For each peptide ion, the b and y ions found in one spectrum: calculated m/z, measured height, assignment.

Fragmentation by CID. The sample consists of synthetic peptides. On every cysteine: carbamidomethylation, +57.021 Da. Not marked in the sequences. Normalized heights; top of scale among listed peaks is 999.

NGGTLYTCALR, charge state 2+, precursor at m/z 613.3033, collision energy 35
175.1190 22 y1
229.0931 71 b3
288.2030 149 y2
330.1408 192 b4
359.2401 166 y3
392.1945 15 y6^2
443.2249 136 b5
448.7366 46 y7^2
499.2604 43 y8^2
519.2708 405 y4
527.7711 163 y9^2
556.2819 147 y10^2
606.2882 157 b6
620.3185 476 y5
707.3359 69 b7
783.3818 999 y6
867.3665 36 b8
896.4658 593 y7
938.4036 330 b9
997.5135 187 y8
1051.4877 54 b10
1054.5350 64 y9
1111.5564 9 y10

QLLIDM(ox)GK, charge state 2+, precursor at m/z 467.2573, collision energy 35
147.1128 12 y1
204.1343 121 y2
242.1499 224 b2
290.1440 9 y5^2
346.6860 504 y6^2
351.1697 791 y3
355.2340 190 b3
403.2280 291 y7^2
466.1966 12 y4
579.2807 999 y5
583.3450 47 b5
692.3647 671 y6
730.3804 5 b6
787.4019 7 b7
805.4488 20 y7

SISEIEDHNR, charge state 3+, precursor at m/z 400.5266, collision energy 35
145.0846 1 y2^2
175.1190 14 y1
201.1234 85 b2
213.6140 3 y3^2
271.1275 5 y4^2
288.1554 4 b3
289.1619 2 y2
335.6488 3 y5^2
392.1908 19 y6^2
417.1980 1 b4
426.2208 1 y3
456.2089 1 b8^2
456.7121 14 y7^2
500.2281 999 y8^2
513.2303 1 b9^2
530.2820 1 b5
541.2477 3 y4
556.7702 2 y9^2
659.3246 1 b6
670.2903 1 y5
774.3516 1 b7
783.3744 1 y6

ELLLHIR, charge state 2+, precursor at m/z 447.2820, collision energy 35
175.1190 134 y1
243.1339 400 b2
269.6766 67 y4^2
288.2030 312 y2
326.2187 579 y5^2
356.2180 253 b3
382.7607 222 y6^2
425.2619 999 y3
469.3021 68 b4
538.3460 821 y4
606.3610 136 b5
651.4301 875 y5
719.4450 129 b6
764.5141 5 y6

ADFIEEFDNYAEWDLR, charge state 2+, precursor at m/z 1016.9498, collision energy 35
288.2030 97 y2
334.1397 57 b3
403.2299 344 y3
447.2238 47 b4
576.2664 149 b5
589.3093 698 y4
591.2647 8 y9^2
705.3090 239 b6
718.3519 793 y5
729.3203 21 y11^2
789.3890 999 y6
793.8416 16 y12^2
850.3835 123 y13^2
852.3774 300 b7
923.9178 84 y14^2
952.4523 412 y7
967.4044 246 b8
981.4312 16 y15^2
1066.4952 523 y8
1081.4473 118 b9
1181.5222 798 y9
1244.5106 590 b10
1315.5477 388 b11
1328.5906 760 y10
1444.5903 575 b12
1457.6332 529 y11
1586.6758 371 y12
1630.6697 339 b13
1699.7599 25 y13
1745.6965 152 b14
1858.7806 107 b15

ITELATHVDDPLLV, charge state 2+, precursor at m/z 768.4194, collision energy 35
215.1390 4 b2
231.1703 24 y2
344.1816 9 b3
344.2544 9 y3
433.2425 7 b8^2
441.3072 185 y4
454.2478 14 y8^2
457.2657 14 b4
504.7717 21 y9^2
528.3028 39 b5
540.2902 35 y10^2
548.2695 25 b10^2
556.3341 69 y5
596.7958 105 b11^2
629.3505 28 b6
653.3379 420 b12^2
661.3535 75 y12^2
671.3610 49 y6
709.8799 999 b13^2
711.8774 71 y13^2
865.4778 27 b8
907.4883 12 y8
980.5048 55 b9
1008.5360 25 y9
1079.5731 22 y10
1095.5317 250 b10
1192.5845 28 b11
1192.6572 28 y11
1305.6685 142 b12
1321.6998 19 y12